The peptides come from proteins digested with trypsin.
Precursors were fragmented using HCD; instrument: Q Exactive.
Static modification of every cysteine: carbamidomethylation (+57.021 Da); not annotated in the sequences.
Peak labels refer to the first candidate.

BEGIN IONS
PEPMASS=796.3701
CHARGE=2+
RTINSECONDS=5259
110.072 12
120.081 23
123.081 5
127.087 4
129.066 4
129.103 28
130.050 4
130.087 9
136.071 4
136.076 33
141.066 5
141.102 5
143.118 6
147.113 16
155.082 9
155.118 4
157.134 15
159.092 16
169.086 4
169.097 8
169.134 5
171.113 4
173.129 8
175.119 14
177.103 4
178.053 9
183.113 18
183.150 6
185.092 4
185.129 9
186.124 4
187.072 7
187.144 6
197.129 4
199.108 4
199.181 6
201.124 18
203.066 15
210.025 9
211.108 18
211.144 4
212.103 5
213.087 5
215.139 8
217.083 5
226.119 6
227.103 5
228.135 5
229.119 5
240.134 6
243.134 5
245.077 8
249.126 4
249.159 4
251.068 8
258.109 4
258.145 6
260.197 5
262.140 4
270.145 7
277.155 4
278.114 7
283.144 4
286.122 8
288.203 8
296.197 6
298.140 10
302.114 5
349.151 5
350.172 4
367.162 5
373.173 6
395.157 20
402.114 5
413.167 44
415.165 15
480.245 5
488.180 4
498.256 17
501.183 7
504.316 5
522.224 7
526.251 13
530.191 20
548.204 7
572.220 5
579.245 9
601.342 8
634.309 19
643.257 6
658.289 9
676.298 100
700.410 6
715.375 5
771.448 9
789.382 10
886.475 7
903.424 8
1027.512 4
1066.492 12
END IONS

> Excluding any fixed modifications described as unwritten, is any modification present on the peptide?
Reportable modification: yes; cyclisation to pyroglutamate on the N-terminus.

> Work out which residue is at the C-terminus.
K, lysine.

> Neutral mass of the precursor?
1590.726 Da, obtained as 2 × (m/z − 1.00728).

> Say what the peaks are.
[(147.11, "y1"), (262.14, "y2"), (522.22, "y4"), (579.25, "y5"), (676.30, "y6"), (789.38, "y7"), (903.42, "y8"), (1066.49, "y9"), (211.11, "b2"), (298.14, "b3"), (413.17, "b4"), (526.25, "b5"), (129.10, "y1-H2O"), (130.09, "y1-NH3"), (373.17, "y3-H2O"), (658.29, "y6-H2O"), (395.16, "b4-H2O"), (183.11, "a2"), (270.15, "a3"), (498.26, "a5"), (286.12, "internal PGM"), (415.17, "internal PGME"), (530.19, "internal PGMED"), (136.08, "imm(Y)")]

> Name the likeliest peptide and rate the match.
[-17.0265]-QVSDIYNIPGMEDK
Confidence in the match: 0.99
Close rivals: n/a